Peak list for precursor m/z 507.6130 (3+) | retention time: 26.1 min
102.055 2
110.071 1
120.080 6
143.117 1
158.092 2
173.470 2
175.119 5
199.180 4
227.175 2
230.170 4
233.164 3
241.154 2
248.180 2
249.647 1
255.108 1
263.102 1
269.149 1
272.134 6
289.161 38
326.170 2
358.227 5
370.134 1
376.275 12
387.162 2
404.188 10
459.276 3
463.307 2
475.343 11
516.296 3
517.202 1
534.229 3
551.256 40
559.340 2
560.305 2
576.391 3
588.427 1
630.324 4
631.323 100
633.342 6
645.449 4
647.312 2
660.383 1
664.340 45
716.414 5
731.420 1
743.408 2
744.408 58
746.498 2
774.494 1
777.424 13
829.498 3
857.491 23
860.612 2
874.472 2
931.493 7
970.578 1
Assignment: [+229.1629]-QTGDILLFDNR
Posterior probability: 99%
Mods: a TMT 6/10/11-plex tag on the N-terminus
Chemical formula: C64[13C]4H110N17[15N]O21
Calculated monoisotopic mass: 1519.8197 Da
Species: Chaetomium thermophilum
Measured neutral mass: 1519.817 Da
Order not shown by the fragments: none
Fragment annotation: [(120.080, "imm(F)"), (158.092, "y1-NH3"), (175.119, "y1"), (199.180, "int. IL-CO"), (227.175, "int. IL"), (230.170, "cleaved tag"), (263.102, "int. FD"), (272.134, "y2-NH3"), (289.161, "y2"), (358.227, "b1"), (387.162, "y3-NH3"), (404.188, "y3"), (459.276, "b2"), (516.296, "b3"), (534.229, "y4-NH3"), (551.256, "y4"), (631.323, "b4"), (647.312, "y5-NH3"), (664.340, "y5"), (716.414, "a5"), (744.408, "b5"), (777.424, "y6"), (829.498, "a6"), (857.491, "b6"), (970.578, "b7")]

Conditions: Taxonomy: Thermochaetoides thermophila. Protein cleavage by trypsin. Instrument = Q Exactive Plus; fragmentation = HCD.